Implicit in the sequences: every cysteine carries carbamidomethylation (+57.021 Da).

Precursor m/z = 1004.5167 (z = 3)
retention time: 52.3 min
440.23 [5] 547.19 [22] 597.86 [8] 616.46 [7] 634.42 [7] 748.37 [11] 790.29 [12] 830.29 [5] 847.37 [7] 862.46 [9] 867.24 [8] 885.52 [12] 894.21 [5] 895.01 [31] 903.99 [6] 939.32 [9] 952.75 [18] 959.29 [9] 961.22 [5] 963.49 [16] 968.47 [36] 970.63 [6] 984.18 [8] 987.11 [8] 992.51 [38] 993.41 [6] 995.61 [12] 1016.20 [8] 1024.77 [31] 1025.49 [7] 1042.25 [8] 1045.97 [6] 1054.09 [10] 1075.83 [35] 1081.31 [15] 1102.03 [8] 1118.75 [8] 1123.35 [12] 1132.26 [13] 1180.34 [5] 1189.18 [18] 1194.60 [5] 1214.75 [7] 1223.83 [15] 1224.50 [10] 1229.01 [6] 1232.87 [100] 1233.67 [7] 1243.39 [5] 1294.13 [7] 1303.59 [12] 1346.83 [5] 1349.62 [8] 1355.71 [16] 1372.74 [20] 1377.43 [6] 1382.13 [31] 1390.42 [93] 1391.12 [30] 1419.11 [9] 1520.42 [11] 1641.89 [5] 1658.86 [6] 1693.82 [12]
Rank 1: EALPVLHIDEPTLQMTFLTNNSPFAGR
Estimated probability: 90%
Modified residues: none
Calculated monoisotopic mass: 3010.5222 Da
Share of listed intensity explained: 53%
Cleavages seen: 11 of 26
Neutral mass: 3010.528 Da
Order not fixed by the main ion series: E1-L3, P4-P11, T12-T16, P23-A25
Ion assignments: 547.19 -> y(5), 616.46 -> y(6)-18, 634.42 -> y(6), 748.37 -> y(7), 862.46 -> y(8), 895.01 -> b(16)^2, 963.49 -> y(9), 968.47 -> b(17)^2, 970.63 -> b(9)-18, 1016.20 -> b(18)-18^2, 1024.77 -> b(18)^2, 1075.83 -> b(19)^2, 1214.75 -> b(11), 1223.83 -> y(11), 1224.50 -> b(22)-18^2 or b(22)-17^2, 1232.87 -> b(22)^2, 1349.62 -> y(24)^2, 1382.13 -> b(25)-18^2 or b(25)-17^2, 1390.42 -> b(25)^2, 1419.11 -> b(26)^2

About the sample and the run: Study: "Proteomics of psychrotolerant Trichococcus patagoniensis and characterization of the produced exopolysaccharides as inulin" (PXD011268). The sample was obtained from Trichococcus patagoniensis. Recorded for this sample: strain: DSM 18806T; material: cells; treatment: growth at 30 °C; extract: French press lysate, in-gel tryptic digest; fraction: gel slice a. The protein sample was treated with trypsin for digestion. The spectra come from LTQ Orbitrap, and fragmentation was by CID. Low-resolution MS/MS; allow 0.5 m/z on fragment masses.